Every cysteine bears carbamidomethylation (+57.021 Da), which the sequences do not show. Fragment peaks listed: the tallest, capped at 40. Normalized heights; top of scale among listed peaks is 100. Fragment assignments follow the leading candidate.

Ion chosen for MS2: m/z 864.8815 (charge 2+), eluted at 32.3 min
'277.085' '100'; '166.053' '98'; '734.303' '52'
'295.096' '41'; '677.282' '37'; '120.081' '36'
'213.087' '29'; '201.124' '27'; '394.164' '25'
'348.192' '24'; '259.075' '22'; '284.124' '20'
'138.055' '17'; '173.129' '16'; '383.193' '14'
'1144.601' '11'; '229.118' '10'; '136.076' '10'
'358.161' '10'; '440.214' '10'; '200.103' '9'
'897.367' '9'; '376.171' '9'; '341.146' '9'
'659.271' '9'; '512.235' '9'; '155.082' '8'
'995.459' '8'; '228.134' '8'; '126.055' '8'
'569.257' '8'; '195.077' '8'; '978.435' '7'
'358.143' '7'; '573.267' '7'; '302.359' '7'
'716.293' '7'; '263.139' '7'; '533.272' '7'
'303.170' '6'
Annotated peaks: y2-H2O 277.09, y1 166.05, y7 734.30, y2 295.10, y6 677.28, immonium F 120.08, b2 201.12, y3 394.16, b3 348.19, int(PGE) 284.12, a2 173.13, int(PGEV) 383.19, int(EV) 229.12, immonium Y 136.08, int(EVE) 358.16, y8 897.37, int(GPGE) 341.15, y6-H2O 659.27, int(PGEVE) 512.24, int(GP) 155.08, b9 995.46, b9-NH3 978.44, b6-NH3 573.27, y7-H2O 716.29, b5 533.27
Top hit: SLFANGQNYGPGEVEM[+15.9949]
Assignment confidence: almost certain, 99%
Not ruled out: nothing close
Mods: oxidation on M16 | Elemental formula: C74H109N19O27S | Calculated mass: 1727.7461 Da | Backbone bonds with an ion: 9 of 15 | Peptide ends: one end was not made by the enzyme

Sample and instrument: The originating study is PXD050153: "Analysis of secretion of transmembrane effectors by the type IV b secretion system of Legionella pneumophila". Species sampled: Legionella pneumophila. The protease here was trypsin. Instrument: Q Exactive; fragmentation: HCD.